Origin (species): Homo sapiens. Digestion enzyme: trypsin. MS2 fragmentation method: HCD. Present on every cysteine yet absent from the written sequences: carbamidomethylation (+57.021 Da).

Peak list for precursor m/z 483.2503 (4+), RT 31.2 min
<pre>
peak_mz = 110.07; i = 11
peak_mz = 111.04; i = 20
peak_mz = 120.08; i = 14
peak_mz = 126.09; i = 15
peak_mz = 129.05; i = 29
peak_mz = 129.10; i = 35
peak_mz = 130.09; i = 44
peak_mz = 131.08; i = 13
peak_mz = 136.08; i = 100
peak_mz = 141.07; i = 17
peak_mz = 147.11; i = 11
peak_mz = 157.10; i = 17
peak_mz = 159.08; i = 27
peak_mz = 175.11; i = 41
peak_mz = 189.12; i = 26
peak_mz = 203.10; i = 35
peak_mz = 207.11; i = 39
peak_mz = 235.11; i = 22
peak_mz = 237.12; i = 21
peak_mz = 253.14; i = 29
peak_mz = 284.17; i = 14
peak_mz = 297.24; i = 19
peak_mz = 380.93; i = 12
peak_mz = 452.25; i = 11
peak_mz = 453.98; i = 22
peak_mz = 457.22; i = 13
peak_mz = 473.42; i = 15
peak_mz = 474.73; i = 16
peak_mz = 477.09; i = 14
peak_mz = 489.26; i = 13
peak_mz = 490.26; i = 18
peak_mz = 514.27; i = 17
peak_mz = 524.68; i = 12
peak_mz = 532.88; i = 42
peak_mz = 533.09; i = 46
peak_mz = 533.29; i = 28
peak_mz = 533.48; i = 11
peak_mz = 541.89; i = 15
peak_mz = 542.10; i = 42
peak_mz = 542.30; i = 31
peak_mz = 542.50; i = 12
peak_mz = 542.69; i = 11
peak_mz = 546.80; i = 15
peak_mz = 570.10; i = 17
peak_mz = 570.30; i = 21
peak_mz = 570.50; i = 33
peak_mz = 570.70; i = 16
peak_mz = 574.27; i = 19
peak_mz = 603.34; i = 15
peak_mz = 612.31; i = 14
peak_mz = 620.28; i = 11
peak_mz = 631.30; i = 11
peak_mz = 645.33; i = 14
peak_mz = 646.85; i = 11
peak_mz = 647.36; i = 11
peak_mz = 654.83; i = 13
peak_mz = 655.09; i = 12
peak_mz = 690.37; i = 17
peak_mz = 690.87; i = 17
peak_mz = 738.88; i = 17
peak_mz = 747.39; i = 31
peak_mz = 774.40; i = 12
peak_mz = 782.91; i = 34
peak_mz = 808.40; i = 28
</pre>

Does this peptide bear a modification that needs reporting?
Yep: oxidation on M12.

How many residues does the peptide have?
The peptide has 16 residues.

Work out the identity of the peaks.
110.07,H immonium
129.10,y1-H2O
130.09,y1-NH3
136.08,Y immonium
147.11,y1
175.11,a2
203.10,b2
284.17,y2
490.26,y7(2+)
546.80,y8(2+)
603.34,y9(2+)
620.28,b6-H2O
646.85,y10(2+)
647.36,y10(2+) iso1
690.37,y11(2+)
690.87,y11(2+) iso1
738.88,y12-NH3(2+)
747.39,y12(2+)
774.40,y13-NH3(2+)
782.91,y13(2+)

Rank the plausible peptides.
TTYANSSLIKYM(+15.99)EKHK
Confidence: 99%

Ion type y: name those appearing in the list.
y1, y2, y7, y8, y9, y10, y11, y12 and y13.

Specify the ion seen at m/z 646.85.
The peak at m/z 646.85 belongs to y10(2+), i.e. the last 10 residues (SLIKYMEKHK), charge 2+.

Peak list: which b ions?
b2.